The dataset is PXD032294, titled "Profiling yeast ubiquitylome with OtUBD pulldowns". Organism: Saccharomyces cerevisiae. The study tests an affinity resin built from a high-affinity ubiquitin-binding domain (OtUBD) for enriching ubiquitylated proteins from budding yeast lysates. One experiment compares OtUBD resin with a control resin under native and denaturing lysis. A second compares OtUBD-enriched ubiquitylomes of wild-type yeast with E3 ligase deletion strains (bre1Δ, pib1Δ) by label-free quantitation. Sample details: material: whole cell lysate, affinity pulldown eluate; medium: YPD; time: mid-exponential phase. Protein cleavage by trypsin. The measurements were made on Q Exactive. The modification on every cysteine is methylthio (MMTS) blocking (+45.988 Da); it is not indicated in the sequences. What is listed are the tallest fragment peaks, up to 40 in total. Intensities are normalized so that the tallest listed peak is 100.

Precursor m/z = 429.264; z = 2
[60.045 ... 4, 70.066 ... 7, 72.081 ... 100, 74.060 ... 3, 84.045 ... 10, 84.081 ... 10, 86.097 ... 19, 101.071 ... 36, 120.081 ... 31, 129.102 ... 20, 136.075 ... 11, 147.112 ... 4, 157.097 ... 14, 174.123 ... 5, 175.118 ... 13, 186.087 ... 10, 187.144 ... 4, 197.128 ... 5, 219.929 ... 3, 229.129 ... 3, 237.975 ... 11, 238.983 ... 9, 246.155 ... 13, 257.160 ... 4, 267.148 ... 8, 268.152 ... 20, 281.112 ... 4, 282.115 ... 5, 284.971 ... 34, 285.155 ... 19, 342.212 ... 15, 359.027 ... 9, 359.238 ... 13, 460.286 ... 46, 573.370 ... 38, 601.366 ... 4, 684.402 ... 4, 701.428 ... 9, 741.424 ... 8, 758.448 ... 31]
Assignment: VGQLTLAR 0.99
Monoisotopic mass: 856.5131 Da
Matched intensity: 70%
Bonds covered: 7 of 7
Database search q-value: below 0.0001
Protein: Coatomer subunit beta' (SEC27, P41811)
Residues: 665-672
Organism: Saccharomyces cerevisiae
Neutral mass: 856.513 Da
Order taken from the database: none
Assigned peaks: 72.081 imm. V, 74.060 imm. T, 84.045 imm. Q-NH3, 86.097 imm. L/I, 101.071 imm. Q, 129.102 a2, 157.097 b2, 175.118 y1, 186.087 internal-GQ, 229.129 y2-NH3, 246.155 y2, 257.160 a3, 285.155 b3, 342.212 y3-NH3, 359.238 y3, 460.286 y4, 573.370 y5, 684.402 y6-NH3, 701.428 y6, 741.424 y7-NH3, 758.448 y7